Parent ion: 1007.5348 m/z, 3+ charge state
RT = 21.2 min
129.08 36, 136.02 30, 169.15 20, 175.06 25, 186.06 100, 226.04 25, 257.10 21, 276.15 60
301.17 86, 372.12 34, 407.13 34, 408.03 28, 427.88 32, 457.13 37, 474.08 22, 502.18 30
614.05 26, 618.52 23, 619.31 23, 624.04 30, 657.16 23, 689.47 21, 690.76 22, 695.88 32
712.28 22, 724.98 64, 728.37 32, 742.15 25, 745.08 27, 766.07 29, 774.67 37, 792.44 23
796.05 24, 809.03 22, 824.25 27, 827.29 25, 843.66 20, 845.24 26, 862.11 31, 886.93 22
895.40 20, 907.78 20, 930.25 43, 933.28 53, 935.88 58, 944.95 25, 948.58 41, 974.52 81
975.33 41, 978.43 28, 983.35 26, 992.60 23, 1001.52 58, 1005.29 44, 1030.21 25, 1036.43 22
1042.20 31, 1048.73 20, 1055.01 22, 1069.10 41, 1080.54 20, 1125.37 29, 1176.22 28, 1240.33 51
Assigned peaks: y3 +PGK = 301.17, y4 +A = 372.12, y8 = 728.37, y21^2 = 948.58, y22^2 +L = 1005.29, y23^2 +Q = 1069.10, y25^2 +TI = 1176.22, y26^2 +Q = 1240.33, b2 +GQ = 186.06, y1-H2O = 129.08, a3 = 257.10, y9 or y26^3 = 827.29, b11 or y24^2 = 1125.37, prec-H2O^3 = 1001.52
Top candidate: GQVGTVQTIQLRPSLSAGSGQGAVNNGAAPGK (confidence 90%)
Formula: C126H214N42O44
Intensity explained: 29%
Bonds covered: 9 of 31
Protein match: Ada2a-containing complex component 3, isoform D (Atac3, M9NFF9)
Taxon: Drosophila melanogaster
Stretches of unproven order: G1-Q2, V3-V6, T8-I9, R12-V24, N25-A28, P30-K32

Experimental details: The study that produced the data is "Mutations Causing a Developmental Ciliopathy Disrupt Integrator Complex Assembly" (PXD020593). Species listed for the study: Drosophila melanogaster and Homo sapiens. The proteins had been digested by trypsin. Spectra from Orbitrap Fusion. Fragment m/z values are accurate only to about 0.5.